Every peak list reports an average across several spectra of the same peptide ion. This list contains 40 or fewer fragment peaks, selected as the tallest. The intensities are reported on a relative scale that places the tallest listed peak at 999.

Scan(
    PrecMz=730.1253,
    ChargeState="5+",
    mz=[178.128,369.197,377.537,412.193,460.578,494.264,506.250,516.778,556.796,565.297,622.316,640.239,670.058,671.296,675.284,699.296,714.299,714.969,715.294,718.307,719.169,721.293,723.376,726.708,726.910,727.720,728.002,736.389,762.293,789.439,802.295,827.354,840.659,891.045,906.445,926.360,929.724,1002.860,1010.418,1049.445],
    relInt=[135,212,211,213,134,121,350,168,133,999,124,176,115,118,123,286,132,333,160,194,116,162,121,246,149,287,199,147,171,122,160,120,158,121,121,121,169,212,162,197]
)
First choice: C(+57.02)ENHVNSETQHEEMYDYTHIPGWAVLHHGR (probable, 90%)
Calculated monoisotopic mass: 3645.5902 Da | Explained intensity: 44%
What each peak is:
369.197: y3 +HGR
506.250: y4 +H
789.439: y7 +AVL
516.778: y9++ +GW
565.297: y10++ +P
460.578: y12+++ +HI
494.264: y13+++ +T
728.002: y18+++
640.239: b5
802.295: b19+++
556.796: y10-NH3++
726.708: parent-NH3^5
412.193: internal PGWA
726.910: parent-NH3^5 M+1

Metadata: Organism: Zea mays. The fragments were produced by CID.